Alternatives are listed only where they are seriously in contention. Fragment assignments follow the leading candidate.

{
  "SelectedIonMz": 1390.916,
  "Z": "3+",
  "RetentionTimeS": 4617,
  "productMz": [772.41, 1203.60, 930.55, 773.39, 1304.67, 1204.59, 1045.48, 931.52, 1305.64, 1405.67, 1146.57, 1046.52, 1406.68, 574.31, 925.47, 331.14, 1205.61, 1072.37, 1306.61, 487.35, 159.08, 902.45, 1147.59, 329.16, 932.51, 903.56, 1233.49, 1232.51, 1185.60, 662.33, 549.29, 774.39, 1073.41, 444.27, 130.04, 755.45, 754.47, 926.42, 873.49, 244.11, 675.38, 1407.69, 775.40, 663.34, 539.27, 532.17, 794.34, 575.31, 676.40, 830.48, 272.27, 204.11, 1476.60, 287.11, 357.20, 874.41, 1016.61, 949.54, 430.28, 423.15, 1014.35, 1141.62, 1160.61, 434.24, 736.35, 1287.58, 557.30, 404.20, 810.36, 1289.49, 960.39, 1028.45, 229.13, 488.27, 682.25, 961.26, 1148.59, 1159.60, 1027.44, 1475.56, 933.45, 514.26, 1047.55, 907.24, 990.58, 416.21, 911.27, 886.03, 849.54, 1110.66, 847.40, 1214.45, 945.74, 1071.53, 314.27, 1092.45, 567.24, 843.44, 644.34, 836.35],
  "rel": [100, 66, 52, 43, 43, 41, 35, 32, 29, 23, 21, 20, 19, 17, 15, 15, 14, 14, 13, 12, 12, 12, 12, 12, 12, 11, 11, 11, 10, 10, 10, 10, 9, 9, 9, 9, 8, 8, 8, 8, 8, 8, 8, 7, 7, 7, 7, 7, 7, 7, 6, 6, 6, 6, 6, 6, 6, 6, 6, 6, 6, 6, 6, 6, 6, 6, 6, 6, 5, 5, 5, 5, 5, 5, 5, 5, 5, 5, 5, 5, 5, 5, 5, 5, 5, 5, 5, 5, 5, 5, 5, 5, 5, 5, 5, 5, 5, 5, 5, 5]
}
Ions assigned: 772.41 y8; 1203.60 y13; 930.55 y10; 773.39 y8 13C; 1304.67 y14; 1204.59 y13 13C; 1045.48 y11; 931.52 y10 13C; 1305.64 y14 13C; 1405.67 y15; 1146.57 y12; 1046.52 y11 13C; 1406.68 y15 13C; 574.31 y6; 925.47 b8; 1072.37 b9; 487.35 y5; 159.08 imm W; 1147.59 y12 13C; 329.16 y3; 1233.49 b21^2+; 1232.51 b10; 1185.60 y13-H2O; 549.29 b5-H2O; 1073.41 b9 13C; 755.45 y8-NH3; 754.47 y8-H2O; 926.42 b8 13C; 873.49 y9; 244.11 y5^2+; 675.38 y7; 575.31 y6 13C; 272.27 y2; 287.11 b3-H2O; 430.28 y4; 1287.58 y14-NH3; 557.30 y6-NH3; 810.36 b7; 1289.49 b11; 1028.45 y11-NH3; 488.27 y5 13C; 682.25 b6; 1159.60 b20^2+; 1475.56 b12; 1214.45 b10-H2O; 567.24 b5
Peptide matches:
#1 GSC(+57.02)DFDKDFC(+57.02)GWSQDILGDNFDWTTGTDGTPTSGTGPR | 99%
Chemical formula: C177H252N48O66S2
Intensity explained: 69%
Bonds covered: 24 of 37
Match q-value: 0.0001
Protein: MAM domain-containing protein (A0A913XEE5)
Location: 217-254
Observed mass: 4169.726 Da

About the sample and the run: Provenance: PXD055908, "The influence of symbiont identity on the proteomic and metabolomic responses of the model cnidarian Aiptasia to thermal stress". The analysed material came from Exaiptasia diaphana. Recorded for this sample: material: host tissue fraction (symbionts removed). The peptides result from digestion with trypsin. Instrument and fragmentation method: Orbitrap Fusion Lumos, HCD. Fragment masses are of low resolution, good to about 0.5 m/z.